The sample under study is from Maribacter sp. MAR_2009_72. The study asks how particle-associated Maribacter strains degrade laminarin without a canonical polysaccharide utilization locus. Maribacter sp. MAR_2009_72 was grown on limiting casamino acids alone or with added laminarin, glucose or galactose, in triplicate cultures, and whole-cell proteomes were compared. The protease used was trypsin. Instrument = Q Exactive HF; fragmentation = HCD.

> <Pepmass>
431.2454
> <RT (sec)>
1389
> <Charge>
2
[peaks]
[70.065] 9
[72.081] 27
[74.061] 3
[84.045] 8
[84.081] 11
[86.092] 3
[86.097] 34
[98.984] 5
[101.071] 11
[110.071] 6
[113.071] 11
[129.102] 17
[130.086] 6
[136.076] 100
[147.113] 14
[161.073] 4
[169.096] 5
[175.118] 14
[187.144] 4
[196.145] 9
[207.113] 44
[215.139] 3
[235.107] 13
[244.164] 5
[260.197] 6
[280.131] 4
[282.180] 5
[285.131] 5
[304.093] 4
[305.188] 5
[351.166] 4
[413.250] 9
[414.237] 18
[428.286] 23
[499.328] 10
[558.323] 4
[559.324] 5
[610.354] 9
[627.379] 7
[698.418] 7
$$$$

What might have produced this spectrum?
YAQAPALK
Probability: 99%

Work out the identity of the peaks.
imm. P = 70.065, imm. Q-NH3 = 84.045, imm. K-NH3 = 84.081, imm. L/I = 86.097, imm. Q = 101.071, y1-H2O = 129.102, y1-NH3 = 130.086, imm. Y = 136.076, y1 = 147.113, int AP = 169.096, a2 = 207.113, b2 = 235.107, y2 = 260.197, int PAL = 282.180, y4 = 428.286, y5 = 499.328, y6-NH3 = 610.354, y6 = 627.379, y7 = 698.418

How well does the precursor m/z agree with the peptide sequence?
m/z calculated: 431.2451. Resulting error: +0.7 ppm.